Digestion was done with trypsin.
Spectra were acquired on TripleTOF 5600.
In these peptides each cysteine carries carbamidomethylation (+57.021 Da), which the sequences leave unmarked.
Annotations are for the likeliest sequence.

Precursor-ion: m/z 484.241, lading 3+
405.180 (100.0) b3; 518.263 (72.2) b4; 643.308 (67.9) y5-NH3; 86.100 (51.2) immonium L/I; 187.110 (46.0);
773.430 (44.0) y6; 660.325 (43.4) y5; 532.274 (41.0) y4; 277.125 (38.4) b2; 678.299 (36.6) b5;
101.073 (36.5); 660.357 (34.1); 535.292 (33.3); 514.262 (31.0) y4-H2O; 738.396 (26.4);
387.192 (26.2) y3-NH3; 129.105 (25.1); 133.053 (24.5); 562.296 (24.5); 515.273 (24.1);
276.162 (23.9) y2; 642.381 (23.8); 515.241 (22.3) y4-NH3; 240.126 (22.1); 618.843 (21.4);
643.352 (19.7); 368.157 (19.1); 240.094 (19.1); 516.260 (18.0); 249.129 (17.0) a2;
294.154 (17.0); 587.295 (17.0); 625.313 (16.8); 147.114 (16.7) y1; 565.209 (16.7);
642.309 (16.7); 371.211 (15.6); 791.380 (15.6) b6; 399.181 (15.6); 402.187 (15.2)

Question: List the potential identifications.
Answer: FEQLCLQQQEK
How sure: 99%
Alternative assignments: nothing close

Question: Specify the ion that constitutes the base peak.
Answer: The identity of the m/z 405.180 peak is b3: the first 3 residues (FEQ), charge 1+.